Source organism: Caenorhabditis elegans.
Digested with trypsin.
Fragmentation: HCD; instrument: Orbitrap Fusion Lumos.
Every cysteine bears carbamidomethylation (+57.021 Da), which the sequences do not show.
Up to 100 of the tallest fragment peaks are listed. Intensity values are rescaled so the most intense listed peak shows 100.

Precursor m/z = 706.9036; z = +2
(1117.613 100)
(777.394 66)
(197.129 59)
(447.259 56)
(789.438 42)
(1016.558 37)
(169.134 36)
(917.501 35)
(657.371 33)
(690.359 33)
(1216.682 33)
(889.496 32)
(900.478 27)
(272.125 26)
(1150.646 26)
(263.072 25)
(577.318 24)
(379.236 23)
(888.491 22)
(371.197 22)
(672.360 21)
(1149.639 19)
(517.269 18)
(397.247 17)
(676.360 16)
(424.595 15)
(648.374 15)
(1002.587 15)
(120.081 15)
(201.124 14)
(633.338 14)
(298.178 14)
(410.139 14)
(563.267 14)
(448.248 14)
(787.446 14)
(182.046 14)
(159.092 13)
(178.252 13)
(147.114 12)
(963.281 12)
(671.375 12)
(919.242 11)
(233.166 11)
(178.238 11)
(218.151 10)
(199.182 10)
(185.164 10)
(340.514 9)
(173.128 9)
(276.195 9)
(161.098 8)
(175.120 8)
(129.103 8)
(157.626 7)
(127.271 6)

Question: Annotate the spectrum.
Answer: y(1) +K 147.114; y(2) +A 218.151; y(4) +ET 448.248; y(5) +D 563.267; y(6) +L 676.360; y(7) +L 789.438; y(8) +Q 917.501; y(9) +V 1016.558; y(10) +T 1117.613; y(11) +V 1216.682; y(12)^2 +P 657.371; b(2) +VP 197.129; b(4) +VT 397.247; y(1)-H2O 129.103; y(2)-NH3 201.124; y(8)-NH3 900.478; y(12)-H2O^2 648.374; b(4)-H2O 379.236; a(2) 169.134; int(PVT) 298.178

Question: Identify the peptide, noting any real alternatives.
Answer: VPVTVQLLDETAK (99%)

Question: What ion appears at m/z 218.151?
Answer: Identity of m/z 218.151: y(2) - the last 2 residues (AK), charge 1+.

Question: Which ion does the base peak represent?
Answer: m/z 1117.613 is y(10): the last 10 residues (TVQLLDETAK), charge 1+.